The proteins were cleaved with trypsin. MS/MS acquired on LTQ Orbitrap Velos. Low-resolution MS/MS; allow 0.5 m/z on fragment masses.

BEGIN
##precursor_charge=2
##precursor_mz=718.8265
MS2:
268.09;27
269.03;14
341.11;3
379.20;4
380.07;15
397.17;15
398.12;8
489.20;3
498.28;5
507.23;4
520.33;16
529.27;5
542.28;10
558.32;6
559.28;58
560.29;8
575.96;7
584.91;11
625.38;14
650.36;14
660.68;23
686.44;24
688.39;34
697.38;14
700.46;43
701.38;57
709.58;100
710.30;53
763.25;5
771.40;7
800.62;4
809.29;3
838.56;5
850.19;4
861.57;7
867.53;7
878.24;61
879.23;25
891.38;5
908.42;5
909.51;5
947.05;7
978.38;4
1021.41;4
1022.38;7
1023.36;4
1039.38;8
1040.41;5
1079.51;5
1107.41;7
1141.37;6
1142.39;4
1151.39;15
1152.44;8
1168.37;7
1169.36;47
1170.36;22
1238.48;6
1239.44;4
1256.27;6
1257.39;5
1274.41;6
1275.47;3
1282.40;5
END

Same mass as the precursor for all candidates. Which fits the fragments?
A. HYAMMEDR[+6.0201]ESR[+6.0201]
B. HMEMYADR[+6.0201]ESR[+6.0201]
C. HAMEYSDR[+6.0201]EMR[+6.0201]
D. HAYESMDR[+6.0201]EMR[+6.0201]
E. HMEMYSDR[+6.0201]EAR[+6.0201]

HMEMYADR[+6.0201]ESR[+6.0201], candidate B. b and y ions that find a matching peak: 11 for A, 16 for B, 3 for C, 3 for D and 10 for E.

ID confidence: very high
Assigned peaks:
268.09 → y2+
269.03 → b2+
379.20 → y3-H2O+
380.07 → b3-H2O+ or y3-NH3+
397.17 → y3+
398.12 → b3+
520.33 → y8++
529.27 → b4+
542.28 → y4-NH3+
559.28 → y4+
560.29 → y4+ isotope
584.91 → y9++
650.36 → y10++
709.58 → prec-H2O++
763.25 → b6+
878.24 → b7+
879.23 → b7+ isotope
891.38 → y7-NH3+
908.42 → y7+
1021.41 → y8-H2O+
1039.38 → y8+
1040.41 → b8+
1141.37 → a9+
1151.39 → b9-H2O+
1152.44 → b9-H2O+ isotope
1169.36 → b9+
1170.36 → b9+ isotope
1238.48 → b10-H2O+
1282.40 → y10-NH3+